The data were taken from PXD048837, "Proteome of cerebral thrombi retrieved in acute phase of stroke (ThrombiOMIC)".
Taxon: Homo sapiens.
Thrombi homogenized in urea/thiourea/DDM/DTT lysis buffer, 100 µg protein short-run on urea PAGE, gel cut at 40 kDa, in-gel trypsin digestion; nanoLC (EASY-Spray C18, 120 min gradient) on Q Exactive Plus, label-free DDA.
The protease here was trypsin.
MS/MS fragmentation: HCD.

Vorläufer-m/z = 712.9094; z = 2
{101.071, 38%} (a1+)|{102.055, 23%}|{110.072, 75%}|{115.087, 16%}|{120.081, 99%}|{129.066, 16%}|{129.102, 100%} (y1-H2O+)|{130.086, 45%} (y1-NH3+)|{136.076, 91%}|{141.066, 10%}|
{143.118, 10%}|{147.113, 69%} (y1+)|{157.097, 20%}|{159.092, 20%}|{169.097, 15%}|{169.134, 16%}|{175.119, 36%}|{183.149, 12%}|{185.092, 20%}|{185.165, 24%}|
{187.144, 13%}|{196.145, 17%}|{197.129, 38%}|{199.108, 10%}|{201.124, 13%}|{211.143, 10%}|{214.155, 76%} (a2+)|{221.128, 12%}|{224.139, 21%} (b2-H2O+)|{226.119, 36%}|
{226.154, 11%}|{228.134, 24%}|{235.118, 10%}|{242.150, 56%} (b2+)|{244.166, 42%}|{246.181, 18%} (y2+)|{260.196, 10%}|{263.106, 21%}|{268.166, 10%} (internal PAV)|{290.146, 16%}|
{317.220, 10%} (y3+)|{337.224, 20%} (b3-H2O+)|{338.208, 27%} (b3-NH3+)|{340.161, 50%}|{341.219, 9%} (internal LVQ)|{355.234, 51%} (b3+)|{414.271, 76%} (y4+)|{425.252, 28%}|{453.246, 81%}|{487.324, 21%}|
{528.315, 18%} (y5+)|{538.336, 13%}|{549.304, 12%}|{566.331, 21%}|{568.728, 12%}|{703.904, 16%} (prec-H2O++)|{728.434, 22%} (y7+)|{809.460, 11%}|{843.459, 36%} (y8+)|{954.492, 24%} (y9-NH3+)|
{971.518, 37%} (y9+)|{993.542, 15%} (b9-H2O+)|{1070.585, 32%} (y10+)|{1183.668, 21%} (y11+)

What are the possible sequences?
QLLVQDSLNPAVK
Confidence: firm, 99%

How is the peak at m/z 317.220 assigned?
m/z 317.220 is identified as y3+, representing the last 3 residues (AVK), charge 1+.

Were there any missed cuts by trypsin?
The peptide contains none.

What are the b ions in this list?
b2 and b3.

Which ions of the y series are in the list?
y1, y2, y3, y4, y5, y7, y8, y9, y10 and y11.